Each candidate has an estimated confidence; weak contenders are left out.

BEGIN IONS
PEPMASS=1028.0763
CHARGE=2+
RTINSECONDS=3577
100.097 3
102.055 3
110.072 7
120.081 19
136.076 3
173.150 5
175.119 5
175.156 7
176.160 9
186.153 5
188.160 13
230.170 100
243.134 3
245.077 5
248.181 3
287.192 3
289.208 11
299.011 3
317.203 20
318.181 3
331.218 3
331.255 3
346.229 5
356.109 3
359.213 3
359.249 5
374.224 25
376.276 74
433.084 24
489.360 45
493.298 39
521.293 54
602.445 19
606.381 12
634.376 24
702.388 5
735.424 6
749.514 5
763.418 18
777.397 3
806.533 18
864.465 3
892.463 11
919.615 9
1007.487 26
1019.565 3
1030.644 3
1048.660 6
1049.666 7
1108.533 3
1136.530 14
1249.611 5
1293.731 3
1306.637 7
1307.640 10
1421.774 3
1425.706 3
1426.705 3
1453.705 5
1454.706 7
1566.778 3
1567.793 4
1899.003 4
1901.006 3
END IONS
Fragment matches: 376.28 is y1, 489.36 is y2, 602.45 is y3, 749.51 is y4, 806.53 is y5, 919.62 is y6, 1048.66 is y7, 1421.77 is y10, 317.20 is b1, 374.22 is b2, 521.29 is b3, 634.38 is b4, 763.42 is b5, 892.46 is b6, 1007.49 is b7, 1136.53 is b8, 1249.61 is b9, 1306.64 is b10, 1453.71 is b11, 1566.78 is b12, 359.25 is y1-NH3, 1030.64 is y7-H2O, 702.39 is y10-H2O++, 289.21 is a1, 346.23 is a2, 493.30 is a3, 606.38 is a4, 735.42 is a5, 864.47 is a6, 1108.53 is a8, 1425.71 is a11, 1019.57 is prec-NH3++, 243.13 is int. IE, 245.08 is int. ED, 318.18 is int. GFI, 102.06 is imm(E), 120.08 is imm(F), 230.17 is cleaved tag, 1049.67 is y7 13C, 1307.64 is b10 13C, 1426.71 is a11 13C, 1454.71 is b11 13C, 1567.79 is b12 13C
Potential peptides:
- [TMT6plex]-SGFIEEDELGFILK[TMT6plex] (prob. 75%)
Observed mass: 2054.138 Da

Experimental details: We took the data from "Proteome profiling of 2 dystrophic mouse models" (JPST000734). The sample material stems from Mus musculus. Conditions of this sample: strain: C57BL/6 background; material: tibialis anterior muscle; health: mixed: healthy and Duchenne muscular dystrophy models; time: 16 weeks of age; multiplexed genotypes: wild type, mdx, mdx52 (3 mice each); fraction: IEF fraction 21. Protein digestion was performed with trypsin. Fragment spectra were generated by HCD and measured on Q Exactive.